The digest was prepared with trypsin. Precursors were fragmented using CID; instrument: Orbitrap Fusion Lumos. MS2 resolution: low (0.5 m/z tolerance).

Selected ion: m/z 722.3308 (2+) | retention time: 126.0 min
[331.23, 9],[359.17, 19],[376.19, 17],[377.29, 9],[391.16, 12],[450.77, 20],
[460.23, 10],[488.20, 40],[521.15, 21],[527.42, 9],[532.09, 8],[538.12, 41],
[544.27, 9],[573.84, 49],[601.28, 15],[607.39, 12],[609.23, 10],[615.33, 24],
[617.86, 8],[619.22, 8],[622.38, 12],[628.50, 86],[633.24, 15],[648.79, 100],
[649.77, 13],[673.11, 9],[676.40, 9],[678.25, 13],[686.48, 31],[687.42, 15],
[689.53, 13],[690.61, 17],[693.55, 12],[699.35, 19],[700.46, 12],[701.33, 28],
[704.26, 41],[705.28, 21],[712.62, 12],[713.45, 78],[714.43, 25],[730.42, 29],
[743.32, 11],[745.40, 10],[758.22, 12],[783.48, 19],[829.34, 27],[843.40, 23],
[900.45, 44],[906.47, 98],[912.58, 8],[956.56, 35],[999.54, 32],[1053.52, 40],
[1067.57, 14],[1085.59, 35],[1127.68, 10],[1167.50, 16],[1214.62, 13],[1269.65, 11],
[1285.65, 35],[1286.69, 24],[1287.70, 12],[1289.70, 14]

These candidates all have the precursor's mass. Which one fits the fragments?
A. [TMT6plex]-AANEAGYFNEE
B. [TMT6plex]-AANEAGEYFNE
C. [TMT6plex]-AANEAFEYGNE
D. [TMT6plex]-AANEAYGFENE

A - [TMT6plex]-AANEAGYFNEE. Totals of matched b and y ions: 11 for A, 6 for B, 4 for C and 8 for D.

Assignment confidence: 99%
Assigned peaks:
| m/z | ion |
|---|---|
| 391.16 | y3 |
| 521.15 | y4-17 |
| 538.12 | y4 |
| 615.33 | b4 |
| 686.48 | b5 |
| 687.42 | b5 13C |
| 701.33 | y5 |
| 713.45 | p-18^2+ |
| 743.32 | b6 |
| 758.22 | y6 |
| 829.34 | y7 |
| 906.47 | b7 |
| 1053.52 | b8 |
| 1167.50 | b9 |